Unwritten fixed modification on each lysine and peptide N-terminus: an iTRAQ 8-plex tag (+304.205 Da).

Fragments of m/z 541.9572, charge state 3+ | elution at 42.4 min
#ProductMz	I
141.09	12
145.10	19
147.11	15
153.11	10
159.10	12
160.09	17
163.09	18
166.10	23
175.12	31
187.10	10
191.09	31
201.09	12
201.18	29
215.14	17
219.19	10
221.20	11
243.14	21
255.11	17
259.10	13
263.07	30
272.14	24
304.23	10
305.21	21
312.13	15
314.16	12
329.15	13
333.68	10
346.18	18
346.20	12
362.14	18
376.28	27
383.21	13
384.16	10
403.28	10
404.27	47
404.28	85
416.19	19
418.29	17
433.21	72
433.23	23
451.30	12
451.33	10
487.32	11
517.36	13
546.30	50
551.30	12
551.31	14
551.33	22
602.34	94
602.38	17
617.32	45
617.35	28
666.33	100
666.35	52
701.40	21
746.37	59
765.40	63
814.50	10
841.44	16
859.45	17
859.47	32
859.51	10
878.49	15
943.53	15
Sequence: VM[+15.9949]DVLEAISGNR
Estimated confidence: 0.99
Other candidates: none close
PTMs: oxidation on M2; Precursor mass error: -6.6 ppm; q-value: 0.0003; Protein's organism: Thermococcus eurythermalis; Measured neutral mass: 1622.850 Da
Assignments: {"175.12": "y1+", "305.21": "cleaved tag", "329.15": "y3-NH3+", "346.18": "y3+", "376.28": "a1+", "404.28": "b1+", "416.19": "y4-NH3+", "433.21": "y4+", "546.30": "y5+", "551.31": "b2+", "666.35": "b3+", "746.37": "y7+", "765.40": "b4+", "841.44": "y8-H2O+", "859.47": "y8+", "878.49": "b5+", "943.53": "b6-CH4SO+"}

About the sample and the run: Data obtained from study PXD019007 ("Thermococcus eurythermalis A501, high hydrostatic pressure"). This sample is of Thermococcus eurythermalis origin. Experimental condition: strain: A501; material: cells; medium: Thermococcales rich medium; genome: CP008887-CP008888. Proteolysis: trypsin. Instrument for these spectra: TripleTOF 5600.